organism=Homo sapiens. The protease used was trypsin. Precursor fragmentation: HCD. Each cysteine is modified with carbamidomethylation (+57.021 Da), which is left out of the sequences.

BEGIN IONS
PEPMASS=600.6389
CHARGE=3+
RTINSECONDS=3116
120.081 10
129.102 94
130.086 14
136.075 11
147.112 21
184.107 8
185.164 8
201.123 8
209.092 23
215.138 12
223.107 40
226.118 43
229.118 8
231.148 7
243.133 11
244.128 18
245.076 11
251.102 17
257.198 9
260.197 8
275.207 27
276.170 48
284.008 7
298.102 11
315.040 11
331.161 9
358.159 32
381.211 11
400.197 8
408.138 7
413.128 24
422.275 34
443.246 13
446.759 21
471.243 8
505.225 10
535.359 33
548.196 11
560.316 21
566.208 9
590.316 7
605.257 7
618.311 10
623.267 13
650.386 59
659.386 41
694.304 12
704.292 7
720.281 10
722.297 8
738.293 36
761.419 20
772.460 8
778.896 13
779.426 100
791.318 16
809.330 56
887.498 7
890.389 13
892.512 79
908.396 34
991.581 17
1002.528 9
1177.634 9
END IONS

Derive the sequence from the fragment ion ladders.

Precursor (3+) at m/z 600.6389: neutral mass 1798.895 Da.

Series: y; read from: C-terminus; start: water plus a proton (19.018):
y1 147.112: +128.094 = K
y2 275.207: +128.095 = K
y3 422.275: +147.068 = F
y4 535.359: +113.084 = L/I
y5 650.386: +115.027 = D
y6 779.426: +129.040 = E
y7 892.512: +113.086 = L/I
y8 991.581: +99.069 = V
y10 1177.634: +186.053 = possibly A + D, or E + G
From the final y ion to the whole peptide (MH+): 622.27 = an unread stretch

b ladder, read from the N-terminal end, beginning with a proton (1.007):
b2 244.128: +243.121 = possibly D + K, or G + W, or R + S
b3 331.161: +87.033 = S
b5 623.267: +292.106 = possibly E + Y
b6 738.293: +115.026 = D
b7 809.330: +71.037 = A
b8 908.396: +99.066 = V

Putting the steps together: [243.121]S[292.106]DAVLEDLFKK. This is not a full sequence. Mass does not tell L from I, so L stands for either.

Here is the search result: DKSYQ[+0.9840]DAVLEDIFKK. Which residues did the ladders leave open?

The gap of 243.121 is DK, calculated 243.122.
The gap of 292.106 is YQ[+0.9840], calculated 292.106.
Peptide mass: 1798.899 Da (calculated).

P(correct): 99%
Identified fragments: y1 = 147.112, y2 = 275.207, y3 = 422.275, y4 = 535.359, y5 = 650.386, y6 = 779.426, y7 = 892.512, y7²⁺ = 446.759, y8 = 991.581, y10 = 1177.634, y13²⁺ = 778.896, b2 = 244.128, b3 = 331.161, b5 = 623.267, b6 = 738.293, b7 = 809.330, b8 = 908.396, y1-H2O = 129.102, y1-NH3 = 130.086, y2-H2O = 257.198, y6-H2O = 761.419, y6-H2O²⁺ = 381.211, b2-H2O = 226.118, b5-H2O = 605.257, b6-H2O = 720.281, b7-H2O = 791.318, b8-H2O = 890.389, internal DI-CO = 201.123, internal LE-CO = 215.138, internal SY-CO = 223.107, internal DI = 229.118, internal LE = 243.133, internal Q[+0.9840]D = 245.076, internal SY = 251.102, internal FK = 276.170, internal LED = 358.159, internal YQ[+0.9840]D = 408.138, internal LEDI = 471.243, internal EDIF = 505.225, imm(F) = 120.081, imm(Y) = 136.075